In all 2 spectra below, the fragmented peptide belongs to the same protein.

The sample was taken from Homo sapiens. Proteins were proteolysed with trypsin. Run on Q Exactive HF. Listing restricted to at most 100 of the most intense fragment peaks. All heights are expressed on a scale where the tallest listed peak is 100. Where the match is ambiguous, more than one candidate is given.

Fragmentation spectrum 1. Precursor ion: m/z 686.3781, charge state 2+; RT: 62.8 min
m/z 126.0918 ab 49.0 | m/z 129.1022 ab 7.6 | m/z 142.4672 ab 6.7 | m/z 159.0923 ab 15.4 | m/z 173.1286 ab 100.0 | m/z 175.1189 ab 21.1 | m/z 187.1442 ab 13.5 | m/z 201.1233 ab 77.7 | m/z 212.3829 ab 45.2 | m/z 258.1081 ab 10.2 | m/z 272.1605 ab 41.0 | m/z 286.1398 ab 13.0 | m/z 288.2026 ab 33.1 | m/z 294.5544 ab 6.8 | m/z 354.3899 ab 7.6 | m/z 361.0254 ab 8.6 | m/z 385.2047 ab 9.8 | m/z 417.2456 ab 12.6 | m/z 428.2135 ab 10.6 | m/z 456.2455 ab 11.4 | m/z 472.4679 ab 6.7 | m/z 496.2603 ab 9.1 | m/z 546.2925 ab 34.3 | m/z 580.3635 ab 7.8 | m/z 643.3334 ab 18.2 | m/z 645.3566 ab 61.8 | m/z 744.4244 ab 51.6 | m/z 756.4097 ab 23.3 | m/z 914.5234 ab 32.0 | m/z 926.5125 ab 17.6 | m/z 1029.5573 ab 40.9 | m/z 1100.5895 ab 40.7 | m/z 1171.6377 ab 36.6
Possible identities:
  SLAADK(ac)VVEEIR (prob. 99%)
Ions assigned:
mz,ion
175.1189,y(1)
288.2026,y(2)
417.2456,y(3)
546.2925,y(4)
645.3566,y(5)
744.4244,y(6)
914.5234,y(7)
1029.5573,y(8)
1100.5895,y(9)
1171.6377,y(10)
201.1233,b(2)
272.1605,b(3)
173.1286,a(2)
258.1081,int AAD
286.1398,int DK(ac)
428.2135,int AADK(ac)
456.2455,int ADK(ac)V
126.0918,imm(K(ac)-NH3)

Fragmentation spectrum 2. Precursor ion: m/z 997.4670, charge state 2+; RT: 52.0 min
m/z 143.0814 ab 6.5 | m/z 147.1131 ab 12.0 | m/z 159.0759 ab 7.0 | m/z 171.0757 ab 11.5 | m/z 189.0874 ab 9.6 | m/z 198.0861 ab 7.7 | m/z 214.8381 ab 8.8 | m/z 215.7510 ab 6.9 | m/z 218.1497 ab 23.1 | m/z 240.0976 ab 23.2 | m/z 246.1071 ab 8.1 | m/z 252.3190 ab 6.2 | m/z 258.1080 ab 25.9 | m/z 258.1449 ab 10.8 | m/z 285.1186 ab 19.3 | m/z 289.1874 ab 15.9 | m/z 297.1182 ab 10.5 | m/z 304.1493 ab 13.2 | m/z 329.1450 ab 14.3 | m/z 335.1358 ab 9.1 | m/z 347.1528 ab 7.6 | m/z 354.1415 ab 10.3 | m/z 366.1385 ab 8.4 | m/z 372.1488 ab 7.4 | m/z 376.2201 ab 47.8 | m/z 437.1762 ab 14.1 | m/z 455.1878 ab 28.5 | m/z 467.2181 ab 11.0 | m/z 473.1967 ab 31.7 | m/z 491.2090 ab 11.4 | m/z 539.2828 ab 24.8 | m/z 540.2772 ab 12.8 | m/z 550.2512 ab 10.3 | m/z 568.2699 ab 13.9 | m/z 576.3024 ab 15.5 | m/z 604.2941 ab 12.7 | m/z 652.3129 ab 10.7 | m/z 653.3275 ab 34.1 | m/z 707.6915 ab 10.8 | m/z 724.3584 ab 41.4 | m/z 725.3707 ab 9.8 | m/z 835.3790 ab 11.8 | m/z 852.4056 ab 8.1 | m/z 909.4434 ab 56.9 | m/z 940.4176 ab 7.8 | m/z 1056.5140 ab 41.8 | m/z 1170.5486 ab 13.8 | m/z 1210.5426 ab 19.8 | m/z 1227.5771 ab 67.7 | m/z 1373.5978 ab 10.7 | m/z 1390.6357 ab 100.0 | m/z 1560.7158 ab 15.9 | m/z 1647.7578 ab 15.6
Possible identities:
  TSSASGIYGNFGQANYSAAK (prob. 99%)
Ions assigned:
mz,ion
147.1131,y(1)
218.1497,y(2)
289.1874,y(3)
376.2201,y(4)
539.2828,y(5)
653.3275,y(6)
724.3584,y(7)
909.4434,y(9)
1056.5140,y(10)
1170.5486,y(11)
1227.5771,y(12)
1390.6357,y(13)
1647.7578,y(16)
189.0874,b(2)
347.1528,b(4)
491.2090,b(6)
604.2941,b(7)
1210.5426,y(12)-NH3
1373.5978,y(13)-NH3
171.0757,b(2)-H2O
258.1080,b(3)-H2O
329.1450,b(4)-H2O
473.1967,b(6)-H2O
576.3024,a(7)
143.0814,int AA
159.0759,int SA
246.1071,int SSA
258.1449,int SGI
335.1358,int YGN

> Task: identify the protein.
Peroxisomal multifunctional enzyme type 2 (HSD17B4, P51659).

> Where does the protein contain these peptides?
SLAADKVVEEIR (52-63), TSSASGIYGNFGQANYSAAK (149-168).

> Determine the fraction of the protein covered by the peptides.
They account for 32 of the protein's 736 residues (4%).